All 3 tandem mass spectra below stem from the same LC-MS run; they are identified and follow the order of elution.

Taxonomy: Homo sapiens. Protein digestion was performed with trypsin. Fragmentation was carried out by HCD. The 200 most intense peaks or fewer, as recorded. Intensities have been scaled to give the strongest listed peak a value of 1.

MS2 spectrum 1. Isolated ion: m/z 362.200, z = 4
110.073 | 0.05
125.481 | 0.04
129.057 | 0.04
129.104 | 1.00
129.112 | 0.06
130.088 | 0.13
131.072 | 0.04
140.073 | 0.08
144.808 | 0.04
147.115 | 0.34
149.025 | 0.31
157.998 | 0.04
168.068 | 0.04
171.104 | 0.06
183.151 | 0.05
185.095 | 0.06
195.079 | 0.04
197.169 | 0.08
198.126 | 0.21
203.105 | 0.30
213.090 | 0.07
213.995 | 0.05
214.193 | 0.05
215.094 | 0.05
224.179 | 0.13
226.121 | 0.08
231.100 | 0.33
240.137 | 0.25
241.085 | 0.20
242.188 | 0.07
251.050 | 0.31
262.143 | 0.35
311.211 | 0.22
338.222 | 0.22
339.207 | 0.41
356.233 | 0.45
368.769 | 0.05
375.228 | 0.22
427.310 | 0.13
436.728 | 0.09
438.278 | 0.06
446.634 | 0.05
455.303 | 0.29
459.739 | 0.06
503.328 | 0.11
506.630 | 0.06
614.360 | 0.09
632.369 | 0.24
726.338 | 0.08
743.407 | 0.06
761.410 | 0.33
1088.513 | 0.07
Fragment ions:
y(1) +K 147.115
y(2) +D 262.143
y(3) +I 375.228
y(4) +K 503.328
y(5) +E 632.369
y(6) +Q(deam) 761.410
b(2) +KL 242.188
b(3) +N 356.233
b(4) +V 455.303
y(1)-H2O 129.104
y(1)-NH3 130.088
y(5)-H2O 614.360
y(6)-H2O 743.407
y(7)-H2O 2+ 436.728
b(2)-H2O 224.179
b(3)-H2O 338.222
b(3)-NH3 339.207
b(4)-NH3 438.278
a(2) 214.193
a(4) 427.310
int. TE-CO 203.105
int. TE-H2O 213.090
int. TE 231.100
Rank 1: KLNVTEQ(deam)EKIDK (very likely, 85%) / KLNVTEQEKIDK picked at isotope +1 (long shot, 5%)
Modified residues: deamidation on Q7
Source protein: Alpha-enolase (ENO1, P06733)

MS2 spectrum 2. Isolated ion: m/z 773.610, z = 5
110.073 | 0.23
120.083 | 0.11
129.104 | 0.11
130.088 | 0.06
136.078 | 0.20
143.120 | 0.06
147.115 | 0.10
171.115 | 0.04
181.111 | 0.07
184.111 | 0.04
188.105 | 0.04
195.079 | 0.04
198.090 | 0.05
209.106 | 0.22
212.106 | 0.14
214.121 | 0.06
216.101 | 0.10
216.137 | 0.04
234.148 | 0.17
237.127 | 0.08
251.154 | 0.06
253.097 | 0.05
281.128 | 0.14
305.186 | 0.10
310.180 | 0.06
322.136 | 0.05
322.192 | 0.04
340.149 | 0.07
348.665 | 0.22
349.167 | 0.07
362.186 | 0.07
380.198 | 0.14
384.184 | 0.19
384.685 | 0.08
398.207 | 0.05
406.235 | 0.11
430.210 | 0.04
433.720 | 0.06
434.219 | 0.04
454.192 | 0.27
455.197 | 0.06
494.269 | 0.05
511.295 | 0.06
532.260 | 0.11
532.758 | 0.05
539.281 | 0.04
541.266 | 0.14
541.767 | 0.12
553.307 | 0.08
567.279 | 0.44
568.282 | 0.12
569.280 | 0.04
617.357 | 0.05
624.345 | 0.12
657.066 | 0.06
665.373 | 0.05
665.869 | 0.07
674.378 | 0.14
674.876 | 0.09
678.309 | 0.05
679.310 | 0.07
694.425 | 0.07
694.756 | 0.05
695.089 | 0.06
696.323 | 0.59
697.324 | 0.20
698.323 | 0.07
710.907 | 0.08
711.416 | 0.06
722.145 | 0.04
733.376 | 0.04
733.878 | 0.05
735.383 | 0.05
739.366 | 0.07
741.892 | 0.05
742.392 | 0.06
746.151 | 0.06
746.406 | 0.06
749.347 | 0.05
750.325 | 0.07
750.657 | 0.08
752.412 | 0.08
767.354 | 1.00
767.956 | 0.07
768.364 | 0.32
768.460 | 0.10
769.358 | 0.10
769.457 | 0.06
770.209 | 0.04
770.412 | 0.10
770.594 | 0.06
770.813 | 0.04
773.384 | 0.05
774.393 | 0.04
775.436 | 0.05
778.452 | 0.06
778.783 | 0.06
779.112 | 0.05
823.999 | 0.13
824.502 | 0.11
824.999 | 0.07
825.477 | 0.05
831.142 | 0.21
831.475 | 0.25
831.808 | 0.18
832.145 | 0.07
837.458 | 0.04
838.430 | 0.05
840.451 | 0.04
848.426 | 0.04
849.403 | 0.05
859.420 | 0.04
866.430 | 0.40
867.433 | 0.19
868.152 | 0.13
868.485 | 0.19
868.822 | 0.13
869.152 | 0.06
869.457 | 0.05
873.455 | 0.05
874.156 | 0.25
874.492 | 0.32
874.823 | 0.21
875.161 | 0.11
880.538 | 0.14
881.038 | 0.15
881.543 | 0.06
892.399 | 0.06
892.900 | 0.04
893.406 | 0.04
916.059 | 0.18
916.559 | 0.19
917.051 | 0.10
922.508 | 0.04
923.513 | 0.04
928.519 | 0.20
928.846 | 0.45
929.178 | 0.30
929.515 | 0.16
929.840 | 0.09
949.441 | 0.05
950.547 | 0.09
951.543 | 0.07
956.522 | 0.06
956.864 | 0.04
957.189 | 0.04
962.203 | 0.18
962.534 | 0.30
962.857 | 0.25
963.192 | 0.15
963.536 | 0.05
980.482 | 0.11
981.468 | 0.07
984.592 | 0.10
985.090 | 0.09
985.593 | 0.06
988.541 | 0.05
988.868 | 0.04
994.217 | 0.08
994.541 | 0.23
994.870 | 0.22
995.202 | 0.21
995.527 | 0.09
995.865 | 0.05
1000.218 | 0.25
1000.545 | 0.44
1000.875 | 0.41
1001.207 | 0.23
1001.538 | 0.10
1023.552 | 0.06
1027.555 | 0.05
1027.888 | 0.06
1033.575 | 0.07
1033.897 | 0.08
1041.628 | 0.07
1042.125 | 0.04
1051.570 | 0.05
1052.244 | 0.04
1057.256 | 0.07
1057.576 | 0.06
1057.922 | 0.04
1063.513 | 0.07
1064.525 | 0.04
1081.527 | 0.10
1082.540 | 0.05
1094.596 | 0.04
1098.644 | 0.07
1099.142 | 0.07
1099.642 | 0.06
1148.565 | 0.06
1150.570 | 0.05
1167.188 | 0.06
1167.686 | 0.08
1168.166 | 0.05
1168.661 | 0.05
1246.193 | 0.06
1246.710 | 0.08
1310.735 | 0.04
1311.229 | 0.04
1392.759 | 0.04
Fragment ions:
y(1) +K 147.115
y(2) +S 234.148
y(3) +A 305.186
y(4) +T 406.235
y(5) +F 553.307
y(6) +A 624.345
y(9) +GIQ 922.508
y(10) +T 1023.552
y(14) 2+ 710.907
y(16) 2+ +IL 823.999
y(17) 2+ +L 880.538
y(18) 2+ +A 916.059
y(19) 2+ +H 984.592
y(20) 3+ +I 694.425
y(21) 2+ +D 1098.644
y(22) 3+ +H 778.452
y(24) 3+ +GT 831.142
y(25) 2+ +E 1310.735
y(25) 3+ 874.156
y(26) 3+ +Y 928.519
y(27) 3+ +T 962.203
y(28) 3+ +N 1000.218
b(2) +HA 209.106
b(3) +M 340.149
b(4) +N 454.192
b(5) +L 567.279
b(6) +E 696.323
b(6) 2+ 348.665
b(7) +A 767.354
b(7) 2+ 384.184
b(8) +V 866.430
b(8) 2+ 433.720
b(9) +N 980.482
b(10) +T 1081.527
b(10) 2+ 541.266
b(16) 2+ 892.399
y(1)-H2O 129.104
y(1)-NH3 130.088
y(2)-H2O 216.137
y(7)-NH3 735.383
b(3)-H2O 322.136
b(6)-H2O 678.309
b(7)-H2O 749.347
b(8)-H2O 848.426
b(8)-NH3 849.403
b(10)-H2O 1063.513
b(10)-H2O 2+ 532.260
a(2) 181.111
a(5) 539.281
a(7) 739.366
precursor-NH3 5+ 770.209
int. AV-CO 143.120
int. AV 171.115
int. NT-CO 188.105
int. NT-H2O 198.090
int. VN 214.121
int. NT 216.101
int. IH 251.154
int. HD 253.097
int. IHA 322.192
immonium H 110.073
immonium F 120.083
immonium Y 136.078
b(6) 2+ 13C 349.167
b(7) 2+ 13C 384.685
b(8) 2+ 13C 434.219
b(4) 13C 455.197
b(10)-H2O 2+ 13C 532.758
b(10) 2+ 13C 541.767
b(5) 13C 568.282
y(20) 3+ 13C 694.756
y(20) 3+ 13C2 695.089
b(6) 13C 697.324
b(6) 13C2 698.323
b(7) 13C 768.364
precursor-NH3 5+ 13C 770.412
y(22) 3+ 13C 778.783
y(22) 3+ 13C2 779.112
y(16) 2+ 13C 824.502
y(16) 2+ 13C2 824.999
y(24) 3+ 13C 831.475
y(24) 3+ 13C2 831.808
y(24) 3+ 13C3 832.145
b(8) 13C 867.433
y(25) 3+ 13C 874.492
y(25) 3+ 13C2 874.823
y(25) 3+ 13C3 875.161
y(17) 2+ 13C 881.038
y(17) 2+ 13C2 881.543
b(16) 2+ 13C 892.900
b(16) 2+ 13C2 893.406
y(18) 2+ 13C 916.559
y(9) 13C 923.513
y(26) 3+ 13C 928.846
y(26) 3+ 13C2 929.178
y(26) 3+ 13C3 929.515
y(27) 3+ 13C 962.534
y(19) 2+ 13C 985.090
y(19) 2+ 13C2 985.593
y(28) 3+ 13C 1000.545
y(28) 3+ 13C2 1000.875
y(28) 3+ 13C3 1001.207
b(10)-H2O 13C 1064.525
y(21) 2+ 13C 1099.142
y(21) 2+ 13C2 1099.642
y(25) 2+ 13C 1311.229
Rank 1: HAMNLEAVNTYEGTHDIHALILGRAITGIQAFTASK (near certain, 99%)
Modified residues: none
Source protein: Glutaryl-CoA dehydrogenase, mitochondrial (GCDH, Q92947)

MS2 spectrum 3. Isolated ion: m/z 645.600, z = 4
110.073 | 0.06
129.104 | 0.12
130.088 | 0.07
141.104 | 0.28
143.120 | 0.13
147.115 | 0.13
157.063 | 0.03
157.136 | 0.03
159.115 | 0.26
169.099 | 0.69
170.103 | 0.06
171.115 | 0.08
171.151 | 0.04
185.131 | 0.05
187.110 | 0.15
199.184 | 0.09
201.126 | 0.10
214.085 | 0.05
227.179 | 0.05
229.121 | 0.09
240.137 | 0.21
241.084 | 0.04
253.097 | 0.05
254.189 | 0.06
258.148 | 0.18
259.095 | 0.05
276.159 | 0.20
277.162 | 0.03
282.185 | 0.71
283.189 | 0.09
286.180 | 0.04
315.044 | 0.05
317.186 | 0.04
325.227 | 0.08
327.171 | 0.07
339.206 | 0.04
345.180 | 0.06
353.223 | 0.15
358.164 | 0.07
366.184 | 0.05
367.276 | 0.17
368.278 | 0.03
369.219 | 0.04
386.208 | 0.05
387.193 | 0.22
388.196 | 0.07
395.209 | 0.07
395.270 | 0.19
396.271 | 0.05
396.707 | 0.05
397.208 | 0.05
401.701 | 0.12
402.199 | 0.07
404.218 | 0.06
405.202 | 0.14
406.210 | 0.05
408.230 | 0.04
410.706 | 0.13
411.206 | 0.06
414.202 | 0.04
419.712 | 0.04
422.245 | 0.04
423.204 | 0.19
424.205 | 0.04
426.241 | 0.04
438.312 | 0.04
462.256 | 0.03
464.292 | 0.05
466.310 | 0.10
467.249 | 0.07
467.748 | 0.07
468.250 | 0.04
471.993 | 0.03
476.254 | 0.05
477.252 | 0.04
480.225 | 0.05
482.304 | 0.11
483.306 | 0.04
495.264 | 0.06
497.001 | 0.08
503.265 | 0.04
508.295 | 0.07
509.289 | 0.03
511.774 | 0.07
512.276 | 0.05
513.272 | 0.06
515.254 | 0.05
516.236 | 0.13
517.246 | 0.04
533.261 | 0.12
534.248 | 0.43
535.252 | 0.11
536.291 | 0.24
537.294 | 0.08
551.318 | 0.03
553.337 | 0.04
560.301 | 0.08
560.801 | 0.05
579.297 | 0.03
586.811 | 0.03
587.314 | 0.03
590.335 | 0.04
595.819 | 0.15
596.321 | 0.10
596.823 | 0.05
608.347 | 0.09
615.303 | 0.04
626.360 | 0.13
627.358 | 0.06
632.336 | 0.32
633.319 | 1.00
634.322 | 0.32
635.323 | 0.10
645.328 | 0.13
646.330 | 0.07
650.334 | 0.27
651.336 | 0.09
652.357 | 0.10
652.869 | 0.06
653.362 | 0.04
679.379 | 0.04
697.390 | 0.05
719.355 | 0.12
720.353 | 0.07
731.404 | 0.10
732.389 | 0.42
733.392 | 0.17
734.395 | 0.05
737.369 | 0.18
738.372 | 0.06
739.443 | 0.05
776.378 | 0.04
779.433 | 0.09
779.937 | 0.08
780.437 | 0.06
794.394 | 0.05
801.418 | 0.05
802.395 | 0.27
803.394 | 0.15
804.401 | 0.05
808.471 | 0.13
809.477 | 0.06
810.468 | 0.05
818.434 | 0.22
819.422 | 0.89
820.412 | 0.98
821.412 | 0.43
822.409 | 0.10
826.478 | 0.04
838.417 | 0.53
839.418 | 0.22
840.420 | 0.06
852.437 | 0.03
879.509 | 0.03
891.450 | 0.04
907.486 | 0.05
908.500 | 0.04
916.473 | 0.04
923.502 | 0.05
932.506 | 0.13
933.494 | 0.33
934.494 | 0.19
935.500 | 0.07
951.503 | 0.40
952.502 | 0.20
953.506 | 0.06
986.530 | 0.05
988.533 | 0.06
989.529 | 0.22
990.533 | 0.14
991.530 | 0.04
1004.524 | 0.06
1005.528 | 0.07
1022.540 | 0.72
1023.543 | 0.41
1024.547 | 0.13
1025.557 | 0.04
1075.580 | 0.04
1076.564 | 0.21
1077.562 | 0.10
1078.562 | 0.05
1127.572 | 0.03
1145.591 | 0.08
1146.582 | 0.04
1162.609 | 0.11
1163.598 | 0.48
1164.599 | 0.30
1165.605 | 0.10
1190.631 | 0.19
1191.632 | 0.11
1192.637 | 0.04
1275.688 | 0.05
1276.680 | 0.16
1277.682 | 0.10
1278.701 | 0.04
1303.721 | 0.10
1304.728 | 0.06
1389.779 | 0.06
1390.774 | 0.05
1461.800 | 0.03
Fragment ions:
y(1) +K 147.115
y(2) +E 276.159
y(3) +Q(deam) 405.202
y(4) +E 534.248
y(5) +V 633.319
y(6) +V 732.389
y(7) +S 819.422
y(8) +L 932.506
y(9) +G 989.529
y(9) 2+ 495.264
y(10) +S 1076.564
y(11) +S 1163.598
y(12) +I 1276.680
y(15) 2+ +PAL 779.433
b(2) +AV 171.115
b(4) +DH 423.204
b(5) +I 536.291
b(6) +N 650.334
b(7) +S 737.369
b(8) +T 838.417
b(8) 2+ 419.712
b(9) +I 951.503
b(9) 2+ 476.254
b(10) +A 1022.540
b(10) 2+ 511.774
b(11) 2+ +P 560.301
b(12) +A 1190.631
b(12) 2+ 595.819
b(13) +L 1303.721
b(13) 2+ 652.357
y(1)-H2O 129.104
y(1)-NH3 130.088
y(3)-H2O 387.193
y(4)-H2O 516.236
y(5)-H2O 615.303
y(7)-NH3 802.395
y(7)-NH3 2+ 401.701
y(11)-H2O 1145.591
b(7)-H2O 719.355
b(8)-H2O 820.412
b(8)-H2O 2+ 410.706
b(9)-H2O 933.494
b(9)-H2O 2+ 467.249
b(10)-H2O 1004.524
b(10)-NH3 2+ 503.265
b(12)-H2O 2+ 586.811
a(2) 143.120
a(3) 258.148
a(4) 395.209
a(5) 508.295
a(9) 923.502
int. AP-CO 141.104
int. IA-CO 157.136
int. SV-CO 159.115
int. AP 169.099
int. IA 185.131
int. SV 187.110
int. LI-CO 199.184
int. IS 201.126
int. LI 227.179
int. VE 229.121
int. APA 240.137
int. EQ(deam)-H2O 241.084
int. DH 253.097
int. EQ(deam) 259.095
int. IAP 282.185
int. TIA 286.180
int. ISSG 345.180
int. IAPA 353.223
int. VEQ(deam) 358.164
int. DHI 366.184
int. PALI 395.270
int. DHIN 480.225
int. PALIS 482.304
immonium H 110.073
int. AP 13C 170.103
y(2) 13C 277.162
int. IAP 13C 283.189
y(3)-H2O 13C 388.196
int. PALI 13C 396.271
y(7)-NH3 2+ 13C 402.199
b(8)-H2O 2+ 13C 411.206
b(4) 13C 424.205
b(9)-H2O 2+ 13C 467.748
b(9)-H2O 2+ 13C2 468.250
int. PALIS 13C 483.306
b(10) 2+ 13C 512.276
y(4) 13C 535.252
b(5) 13C 537.294
b(11) 2+ 13C 560.801
b(12)-H2O 2+ 13C 587.314
b(12) 2+ 13C 596.321
b(12) 2+ 13C2 596.823
y(5) 13C 634.322
y(5) 13C2 635.323
b(6) 13C 651.336
b(7)-H2O 13C 720.353
y(6) 13C 733.392
y(6) 13C2 734.395
b(7) 13C 738.372
y(15) 2+ 13C 779.937
y(15) 2+ 13C2 780.437
y(7)-NH3 13C 803.394
y(7)-NH3 13C2 804.401
b(8)-H2O 13C 821.412
b(8)-H2O 13C2 822.409
b(8) 13C 839.418
b(8) 13C2 840.420
b(9)-H2O 13C 934.494
b(9)-H2O 13C2 935.500
b(9) 13C 952.502
b(9) 13C2 953.506
y(9) 13C 990.533
y(9) 13C2 991.530
b(10)-H2O 13C 1005.528
b(10) 13C 1023.543
b(10) 13C2 1024.547
b(10) 13C3 1025.557
y(10) 13C 1077.562
y(10) 13C2 1078.562
y(11) 13C 1164.599
y(11) 13C2 1165.605
b(12) 13C 1191.632
b(12) 13C2 1192.637
y(12) 13C 1277.682
b(13) 13C 1304.728
Rank 1: AVDHINSTIAPALISSGLSVVEQ(deam)EK (near certain, 99%)
Modified residues: deamidation on Q23
Source protein: Gamma-enolase (ENO2, P09104)